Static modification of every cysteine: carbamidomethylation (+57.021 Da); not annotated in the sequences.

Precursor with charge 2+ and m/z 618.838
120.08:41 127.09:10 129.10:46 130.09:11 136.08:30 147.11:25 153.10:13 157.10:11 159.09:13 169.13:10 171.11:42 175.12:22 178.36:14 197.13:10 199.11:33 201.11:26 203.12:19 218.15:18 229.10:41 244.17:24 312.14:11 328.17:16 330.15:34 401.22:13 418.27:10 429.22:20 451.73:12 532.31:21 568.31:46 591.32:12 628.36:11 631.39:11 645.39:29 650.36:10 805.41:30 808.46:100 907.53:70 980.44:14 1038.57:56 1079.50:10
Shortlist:
1) TPMVYLNSIAK | 99%
Modifications: none
Chemical formula: C56H93N13O16S
Calculated mass: 1235.6584 Da
Intensity explained: 71%
Bonds covered: 9 of 10
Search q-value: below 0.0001
Interpreted peaks:
y1-H2O+	129.10
y1-NH3+	130.09
immonium Y	136.08
y1+	147.11
a2+	171.11
b2+	199.11
PM-CO internal	201.11
y2+	218.15
PM internal	229.10
b3-H2O+	312.14
PMV internal	328.17
b3+	330.15
a4+	401.22
y4+	418.27
b4+	429.22
y5+	532.31
y10++	568.31
y6-NH3+	628.36
y6+	645.39
y7+	808.46
y8+	907.53
y9+	1038.57

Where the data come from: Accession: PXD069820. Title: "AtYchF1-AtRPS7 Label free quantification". Sample source (organism): Arabidopsis thaliana. Sample details: material: whole seedlings; time: 11 days old. The peptides result from digestion with trypsin. Setup: Orbitrap Fusion Lumos, HCD.